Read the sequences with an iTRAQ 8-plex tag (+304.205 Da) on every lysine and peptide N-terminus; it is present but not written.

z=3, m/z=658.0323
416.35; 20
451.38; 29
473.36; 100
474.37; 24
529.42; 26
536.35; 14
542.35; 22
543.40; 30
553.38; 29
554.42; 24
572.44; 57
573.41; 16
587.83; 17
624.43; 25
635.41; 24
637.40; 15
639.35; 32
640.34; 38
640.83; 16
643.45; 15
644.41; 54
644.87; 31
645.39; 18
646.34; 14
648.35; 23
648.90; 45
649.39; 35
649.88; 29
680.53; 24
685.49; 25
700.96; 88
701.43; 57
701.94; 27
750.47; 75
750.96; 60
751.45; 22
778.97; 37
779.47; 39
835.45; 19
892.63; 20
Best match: LSQPAEEDLIVGLQR, probability 90%
Modifications: only the fixed ones; Elemental formula: C79[13C]7H146N23[15N]O28; Calculated mass: 1971.0944 Da; Bonds covered: 6 of 14; Protein match: Protein deacetylase HDAC6 (Hdac6, A0A1L5YJQ7); Protein positions: 58-72; Taxon: Rattus norvegicus
Assignments: y3 416.35, y4 473.36, y4 M+1 474.37, y5 572.44, y5 M+1 573.41, b8^2 587.83, b9-H2O^2 635.41, b9^2 644.41, y6 685.49, b10^2 700.96, b11^2 750.47, b12^2 778.97, b13^2 835.45

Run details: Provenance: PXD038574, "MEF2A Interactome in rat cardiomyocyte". Organism of origin: Rattus norvegicus. Conditions of this sample: strain: Sprague Dawley; material: primary neonatal cardiomyocytes; treatment: anti-Flag immunoprecipitation; medium: DMEM/F12 with 10% fetal bovine serum; mixed conditions: 3 Flag-MEF2A transfected and 3 non-transfected control IPs. Proteins were digested with trypsin. Instrument and fragmentation method: Orbitrap Fusion, CID. Expect fragment mass errors of up to 0.5 m/z.